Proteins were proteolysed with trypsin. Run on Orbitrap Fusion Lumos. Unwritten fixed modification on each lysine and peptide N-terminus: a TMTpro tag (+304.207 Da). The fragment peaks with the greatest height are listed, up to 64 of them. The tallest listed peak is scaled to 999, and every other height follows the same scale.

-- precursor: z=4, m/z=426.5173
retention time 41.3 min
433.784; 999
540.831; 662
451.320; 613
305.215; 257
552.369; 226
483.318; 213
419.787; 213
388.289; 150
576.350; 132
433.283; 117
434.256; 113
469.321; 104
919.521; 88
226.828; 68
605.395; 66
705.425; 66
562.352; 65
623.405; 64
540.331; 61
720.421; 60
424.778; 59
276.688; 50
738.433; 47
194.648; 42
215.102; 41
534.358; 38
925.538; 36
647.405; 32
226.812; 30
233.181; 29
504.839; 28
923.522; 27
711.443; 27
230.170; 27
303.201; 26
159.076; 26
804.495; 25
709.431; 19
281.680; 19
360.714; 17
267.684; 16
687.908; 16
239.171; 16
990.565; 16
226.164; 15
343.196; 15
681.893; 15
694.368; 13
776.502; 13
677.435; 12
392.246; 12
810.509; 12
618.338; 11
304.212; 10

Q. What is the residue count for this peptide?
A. A total of 7 residues.

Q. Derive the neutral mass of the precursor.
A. Neutral mass: 1702.040 Da; formula: (m/z − 1.00728) × 4.

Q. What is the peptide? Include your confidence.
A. EKVDATK (almost certain, 99%)

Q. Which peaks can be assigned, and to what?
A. y1 +K = 451.320 | y1++ = 226.164 | y2 +T = 552.369 | y2++ = 276.688 | y3 +A = 623.405 | y4 +D = 738.433 | b1 +E = 434.256 | b2++ +K = 433.784 | b3++ +V = 483.318 | b4++ +D = 540.831 | b5++ +A = 576.350 | y2-H2O = 534.358 | y2-H2O++ = 267.684 | y3-H2O = 605.395 | y3-H2O++ = 303.201 | y4-H2O = 720.421 | y4-H2O++ = 360.714 | b2-H2O++ = 424.778 | internal VD = 215.102 | internal KVD = 647.405 | tag ion = 305.215

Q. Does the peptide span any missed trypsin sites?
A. Missed cleavage count: 1; located after K2.

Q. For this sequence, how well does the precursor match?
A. Computed m/z 426.5184, giving -2.7 ppm error.